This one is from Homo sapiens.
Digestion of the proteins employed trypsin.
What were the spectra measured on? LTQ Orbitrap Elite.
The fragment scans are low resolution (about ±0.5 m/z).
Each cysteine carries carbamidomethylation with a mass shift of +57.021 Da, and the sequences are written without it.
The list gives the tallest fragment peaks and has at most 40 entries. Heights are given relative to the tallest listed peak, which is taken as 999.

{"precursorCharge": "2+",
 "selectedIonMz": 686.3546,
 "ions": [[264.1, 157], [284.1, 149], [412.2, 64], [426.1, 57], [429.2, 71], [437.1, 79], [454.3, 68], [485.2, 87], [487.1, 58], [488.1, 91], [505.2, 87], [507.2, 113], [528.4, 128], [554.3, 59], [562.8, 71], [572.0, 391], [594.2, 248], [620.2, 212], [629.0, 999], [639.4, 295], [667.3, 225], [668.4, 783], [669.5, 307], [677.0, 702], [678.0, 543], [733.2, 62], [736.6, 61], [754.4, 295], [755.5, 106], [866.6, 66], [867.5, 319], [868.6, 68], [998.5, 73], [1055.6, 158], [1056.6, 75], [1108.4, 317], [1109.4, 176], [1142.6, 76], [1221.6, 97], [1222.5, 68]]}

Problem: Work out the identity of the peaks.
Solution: y11++ 629.0; precursor-H2O++ 677.0; y10++ 572.0; y7 867.5; b10 1108.4; y5 639.4; y6 754.4; b10 M+1 1109.4; y9 1055.6; y2 264.1; y9++ 528.4; y4 507.2; y6 M+1 755.5; b11 1221.6; b5-NH3 488.1; b5 505.2; y10 1142.6; y9 M+1 1056.6; y8 998.5; y10-H2O++ 562.8; y7 M+1 868.6; b11 M+1 1222.5; b7 733.2; b5-H2O 487.1

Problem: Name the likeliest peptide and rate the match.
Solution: {"DNSGMIDK(+4.03)NELK(+4.03)": 0.99}